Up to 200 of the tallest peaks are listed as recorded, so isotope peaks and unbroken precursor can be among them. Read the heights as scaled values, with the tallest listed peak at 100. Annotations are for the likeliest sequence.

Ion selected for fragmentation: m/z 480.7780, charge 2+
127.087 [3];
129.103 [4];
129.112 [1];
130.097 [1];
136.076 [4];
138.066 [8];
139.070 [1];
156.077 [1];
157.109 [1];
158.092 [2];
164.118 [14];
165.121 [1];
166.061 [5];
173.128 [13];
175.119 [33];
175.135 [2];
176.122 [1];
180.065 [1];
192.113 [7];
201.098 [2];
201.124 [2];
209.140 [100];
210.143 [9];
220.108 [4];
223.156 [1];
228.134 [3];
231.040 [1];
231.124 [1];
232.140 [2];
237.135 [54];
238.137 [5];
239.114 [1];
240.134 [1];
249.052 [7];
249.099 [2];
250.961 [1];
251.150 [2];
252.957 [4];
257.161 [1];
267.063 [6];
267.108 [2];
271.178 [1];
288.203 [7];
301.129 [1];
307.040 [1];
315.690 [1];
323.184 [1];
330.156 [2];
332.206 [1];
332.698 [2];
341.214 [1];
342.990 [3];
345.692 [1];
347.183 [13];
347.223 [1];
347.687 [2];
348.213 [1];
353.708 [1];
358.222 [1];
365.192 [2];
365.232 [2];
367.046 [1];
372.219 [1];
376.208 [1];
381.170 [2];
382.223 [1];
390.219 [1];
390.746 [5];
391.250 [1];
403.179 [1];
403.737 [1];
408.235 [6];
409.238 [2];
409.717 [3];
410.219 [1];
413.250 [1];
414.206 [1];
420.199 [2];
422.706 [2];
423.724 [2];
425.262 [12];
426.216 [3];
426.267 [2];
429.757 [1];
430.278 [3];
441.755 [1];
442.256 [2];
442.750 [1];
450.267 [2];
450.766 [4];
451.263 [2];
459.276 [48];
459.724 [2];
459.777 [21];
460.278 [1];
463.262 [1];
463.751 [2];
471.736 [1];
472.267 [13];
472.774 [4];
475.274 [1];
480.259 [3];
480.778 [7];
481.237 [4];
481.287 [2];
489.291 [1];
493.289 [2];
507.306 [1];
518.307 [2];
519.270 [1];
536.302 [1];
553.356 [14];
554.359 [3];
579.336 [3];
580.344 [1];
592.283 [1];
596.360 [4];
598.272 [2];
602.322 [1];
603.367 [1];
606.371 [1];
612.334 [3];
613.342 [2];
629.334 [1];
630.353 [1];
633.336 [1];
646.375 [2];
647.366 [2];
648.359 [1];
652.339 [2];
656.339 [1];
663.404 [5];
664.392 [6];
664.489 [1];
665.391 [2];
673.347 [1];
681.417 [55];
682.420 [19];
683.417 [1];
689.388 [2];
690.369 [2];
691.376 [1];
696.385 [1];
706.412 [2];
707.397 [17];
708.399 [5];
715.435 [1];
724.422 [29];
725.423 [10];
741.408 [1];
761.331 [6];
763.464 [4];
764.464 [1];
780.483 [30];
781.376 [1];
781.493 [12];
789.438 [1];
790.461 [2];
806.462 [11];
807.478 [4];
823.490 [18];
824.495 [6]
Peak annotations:
ion	m/z
y1	175.119
y2	288.203
y3	425.262
y4	596.360
y5	724.422
y6	823.490
b2	237.135
b3	365.192
b5	673.347
y1-H2O	157.109
y1-NH3	158.092
y2-NH3	271.178
y3-NH3	408.235
y4-NH3	579.336
y5-NH3	707.397
y6-NH3	806.462
y6-NH3++	403.737
b3-H2O	347.183
b4-NH3	519.270
a2	209.140
parent-NH3++	472.267
parent++	480.778
internal-HI-CO	223.156
internal-VQ	228.134
internal-HI	251.150
imm. R	129.112
y1 13C	176.122
a2 13C	210.143
b2 13C	238.137
y3-NH3 13C	409.238
y3 13C	426.267
y4-NH3 13C	580.344
y5-NH3 13C	708.399
y5 13C	725.423
y6 13C	824.495
First choice: HVQK[Carbamyl]HIR, 90%
Molecular formula: C41H69N17O10; Backbone bonds with an ion: 6 of 6; Source protein: Retinaldehyde dehydrogenase (PTSG_11163, F2USL7); Location: 171-177; Residues whose order the peaks leave open: none

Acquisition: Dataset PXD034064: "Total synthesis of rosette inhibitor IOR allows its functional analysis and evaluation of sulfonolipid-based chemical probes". Digestion protease: trypsin.